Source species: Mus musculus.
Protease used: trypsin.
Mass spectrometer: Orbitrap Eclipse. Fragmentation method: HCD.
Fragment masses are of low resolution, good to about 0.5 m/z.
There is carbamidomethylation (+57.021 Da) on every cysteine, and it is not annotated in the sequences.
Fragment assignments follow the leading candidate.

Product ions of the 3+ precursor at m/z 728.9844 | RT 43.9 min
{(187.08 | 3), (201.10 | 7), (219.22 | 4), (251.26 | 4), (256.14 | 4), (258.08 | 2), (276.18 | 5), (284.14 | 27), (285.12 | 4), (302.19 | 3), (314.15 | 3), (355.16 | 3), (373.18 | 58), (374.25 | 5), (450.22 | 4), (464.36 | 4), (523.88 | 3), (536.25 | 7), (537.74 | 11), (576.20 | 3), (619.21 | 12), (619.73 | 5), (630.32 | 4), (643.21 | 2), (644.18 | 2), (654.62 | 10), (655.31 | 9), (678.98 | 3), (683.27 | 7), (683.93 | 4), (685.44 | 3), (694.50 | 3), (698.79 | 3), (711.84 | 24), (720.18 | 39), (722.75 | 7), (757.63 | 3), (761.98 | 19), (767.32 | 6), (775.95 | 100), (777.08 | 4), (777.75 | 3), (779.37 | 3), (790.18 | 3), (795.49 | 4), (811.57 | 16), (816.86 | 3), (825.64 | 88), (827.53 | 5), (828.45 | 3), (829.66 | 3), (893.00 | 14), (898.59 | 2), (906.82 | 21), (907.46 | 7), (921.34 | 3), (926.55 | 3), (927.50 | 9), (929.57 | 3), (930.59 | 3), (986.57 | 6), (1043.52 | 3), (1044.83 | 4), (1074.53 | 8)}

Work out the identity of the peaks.
219.22 (y2 +EA), 276.18 (y3 +G), 373.18 (y4 +P), 536.25 (y5 +Y), 630.32 (b5), 927.50 (b7 +CH), 1074.53 (b8 +F), 537.74 (b8++), 619.21 (b9++ +Y), 654.62 (b10++ +A), 711.84 (b12++ +GG), 775.95 (b13++ +Q), 825.64 (b14++ +V), 906.82 (b15++ +Y), 201.10 (y2-H2O), 355.16 (y4-H2O), 374.25 (y4 iso1)

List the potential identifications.
TRENECHFYAGGQVYPGEA
Match confidence: confident, 99%
Not ruled out: -